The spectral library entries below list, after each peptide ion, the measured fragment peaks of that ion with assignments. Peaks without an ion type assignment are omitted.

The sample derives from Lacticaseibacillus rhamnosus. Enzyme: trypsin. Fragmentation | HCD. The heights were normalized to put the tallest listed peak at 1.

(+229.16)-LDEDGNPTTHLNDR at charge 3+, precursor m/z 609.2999
	peak 110.071 0.24 "immonium H"
	peak 171.113 0.14 "int. PT-CO"
	peak 172.072 0.06 "int. GN"
	peak 175.119 0.40 "y1+"
	peak 181.097 0.08 "int. PT-H2O"
	peak 199.107 0.06 "int. PT"
	peak 230.170 0.16 "tag ion"
	peak 239.114 0.06 "int. TH"
	peak 290.146 0.05 "y2+"
	peak 327.669 0.24 "y5++"
	peak 343.254 0.13 "b1+"
	peak 369.188 0.06 "y6-H2O++"
	peak 378.193 0.19 "y6++"
	peak 404.189 0.22 "y3+"
	peak 428.718 0.05 "y7++"
	peak 458.280 0.23 "b2+"
	peak 468.240 0.06 "y8-H2O++"
	peak 477.244 0.35 "y8++"
	peak 517.273 0.37 "y4+"
	peak 587.323 0.11 "b3+"
	peak 603.630 0.21 "prec-NH3+++"
	peak 637.303 0.05 "y5-NH3+"
	peak 654.332 0.54 "y5+"
	peak 702.350 0.33 "b4+"
	peak 755.380 0.62 "y6+"
	peak 759.373 0.51 "b5+"
	peak 838.414 0.05 "y7-H2O+"
	peak 845.419 0.23 "a6+"
	peak 856.424 0.27 "y7+"
	peak 873.416 1.00 "b6+"
	peak 935.465 0.05 "y8-H2O+"
	peak 936.462 0.06 "y8-NH3+"
	peak 953.481 0.29 "y8+"
ID confidence: 99%